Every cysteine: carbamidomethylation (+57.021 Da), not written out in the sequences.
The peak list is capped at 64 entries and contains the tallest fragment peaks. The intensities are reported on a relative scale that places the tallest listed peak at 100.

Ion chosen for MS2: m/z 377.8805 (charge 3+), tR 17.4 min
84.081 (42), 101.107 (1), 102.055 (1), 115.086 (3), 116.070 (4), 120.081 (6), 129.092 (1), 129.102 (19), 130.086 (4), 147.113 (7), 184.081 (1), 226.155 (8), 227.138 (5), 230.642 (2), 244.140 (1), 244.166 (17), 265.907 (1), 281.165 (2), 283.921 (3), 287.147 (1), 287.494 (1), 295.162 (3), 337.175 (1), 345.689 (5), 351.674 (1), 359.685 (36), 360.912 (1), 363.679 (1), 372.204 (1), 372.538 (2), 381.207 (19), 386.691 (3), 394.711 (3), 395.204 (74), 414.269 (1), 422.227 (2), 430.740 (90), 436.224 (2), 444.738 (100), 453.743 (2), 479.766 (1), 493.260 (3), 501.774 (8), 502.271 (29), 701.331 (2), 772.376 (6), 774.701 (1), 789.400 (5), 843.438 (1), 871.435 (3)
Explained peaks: 444.738 is b7 2+, 395.204 is b6 2+, 84.081 is K-NH3 immonium, 359.685 is b5 2+, 129.102 is y1-H2O, 244.166 is y2, 226.155 is y2-H2O, 147.113 is y1, 772.376 is b6-NH3, 120.081 is F immonium, 789.400 is b6, 227.138 is y2-NH3, 130.086 is y1-NH3, 295.162 is b4 2+, 386.691 is b6-NH3 2+, 493.260 is b8 2+, 871.435 is b7-NH3, 436.224 is b7-NH3 2+, 230.642 is b3 2+, 701.331 is b5-NH3, 372.538 is precursor-NH3 3+ 13C, 372.204 is precursor-NH3 3+, 287.147 is b2-NH3, 414.269 is y4, 101.107 is K immonium, 102.055 is E immonium
Top candidate: FRREEAVPK (confidence 99%)
Modified residues: none
Formula: C50H82N16O14
Monoisotopic mass: 1130.6196 Da
Mass error: +0.0 ppm
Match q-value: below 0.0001
Source protein: 2-methylcitrate dehydratase (prpD, A0ABM5LYS3)
Order taken from the database: F1-R3

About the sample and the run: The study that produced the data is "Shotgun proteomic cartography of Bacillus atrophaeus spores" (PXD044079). Sampled organism(s): Bacillus atrophaeus ATCC 9372. Conditions of this sample: strain: ATCC 9372; material: spores; extract: SDS-PAGE single band, trypsin digest. Proteolytic enzyme: trypsin. Measured on Q Exactive HF.